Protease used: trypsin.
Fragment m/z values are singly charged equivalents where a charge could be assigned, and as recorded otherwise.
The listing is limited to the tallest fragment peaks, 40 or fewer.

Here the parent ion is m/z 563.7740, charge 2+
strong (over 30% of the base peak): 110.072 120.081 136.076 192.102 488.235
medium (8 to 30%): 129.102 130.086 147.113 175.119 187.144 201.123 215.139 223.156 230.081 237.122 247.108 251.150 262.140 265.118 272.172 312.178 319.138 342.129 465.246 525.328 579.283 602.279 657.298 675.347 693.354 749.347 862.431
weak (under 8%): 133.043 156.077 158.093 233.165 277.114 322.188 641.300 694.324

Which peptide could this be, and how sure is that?
YTLFNPEDK
Confidence: 99%

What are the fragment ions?
imm. F 120.081, y1-H2O 129.102, y1-NH3 130.086, imm. Y 136.076, y1 147.113, int TL-CO 187.144, int TL 215.139, a2 237.122, b2-H2O 247.108, y2 262.140, b2 265.118, int PED 342.129, y4 488.235, y5 602.279, y6 749.347, y7 862.431

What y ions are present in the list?
y1, y2, y4, y5, y6 and y7.

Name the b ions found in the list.
b2.